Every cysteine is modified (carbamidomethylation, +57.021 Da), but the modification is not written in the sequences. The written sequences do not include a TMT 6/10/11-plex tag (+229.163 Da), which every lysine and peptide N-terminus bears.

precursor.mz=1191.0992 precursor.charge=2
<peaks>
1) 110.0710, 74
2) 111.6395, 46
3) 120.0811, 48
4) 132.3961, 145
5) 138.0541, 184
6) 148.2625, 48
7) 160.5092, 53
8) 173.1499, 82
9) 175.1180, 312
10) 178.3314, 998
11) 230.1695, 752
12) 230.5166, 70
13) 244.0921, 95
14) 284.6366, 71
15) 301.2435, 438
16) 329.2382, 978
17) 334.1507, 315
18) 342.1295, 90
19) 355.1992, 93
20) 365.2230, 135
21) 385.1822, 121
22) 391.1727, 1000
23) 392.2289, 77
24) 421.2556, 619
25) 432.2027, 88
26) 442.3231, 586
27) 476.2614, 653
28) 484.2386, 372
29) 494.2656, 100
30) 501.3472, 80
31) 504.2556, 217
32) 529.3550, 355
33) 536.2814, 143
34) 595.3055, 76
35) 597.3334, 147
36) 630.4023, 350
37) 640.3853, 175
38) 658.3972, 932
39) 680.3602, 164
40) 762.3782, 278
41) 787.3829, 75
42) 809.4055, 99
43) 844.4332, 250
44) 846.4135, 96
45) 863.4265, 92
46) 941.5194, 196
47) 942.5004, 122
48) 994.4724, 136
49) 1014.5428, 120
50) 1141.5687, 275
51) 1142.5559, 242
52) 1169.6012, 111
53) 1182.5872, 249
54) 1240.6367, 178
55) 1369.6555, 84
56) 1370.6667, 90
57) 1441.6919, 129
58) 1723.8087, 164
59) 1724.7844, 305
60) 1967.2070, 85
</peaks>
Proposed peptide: VISEPGEAEVFMTPEDFVR
Confidence: 99%
PTMs: only the fixed ones | Chemical formula: C104[13C]4H166N23[15N]O34S | Theoretical neutral mass: 2380.1824 Da | Intensity explained: 48% | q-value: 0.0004 | Observed mass: 2380.184 Da
Interpreted peaks: 120.0811: imm. F; 175.1180: y1; 230.1695: intact tag; 301.2435: a1; 329.2382: b1; 342.1295: int(PED); 421.2556: y3; 442.3231: b2; 529.3550: b3; 536.2814: y4; 630.4023: a4; 640.3853: b4-H2O; 658.3972: b4; 762.3782: y6; 863.4265: y7; 941.5194: b7; 994.4724: y8; 1182.5872: p-NH3²⁺; 1369.6555: y11; 1370.6667: y11 13C; 1723.8087: y15

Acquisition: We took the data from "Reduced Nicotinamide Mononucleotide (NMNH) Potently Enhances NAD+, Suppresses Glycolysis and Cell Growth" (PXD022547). The biological material was derived from Homo sapiens. Recorded for this sample: material: cultured cells. Protease used: trypsin. For these measurements the instrument was Orbitrap Fusion Lumos and fragmentation was done by HCD.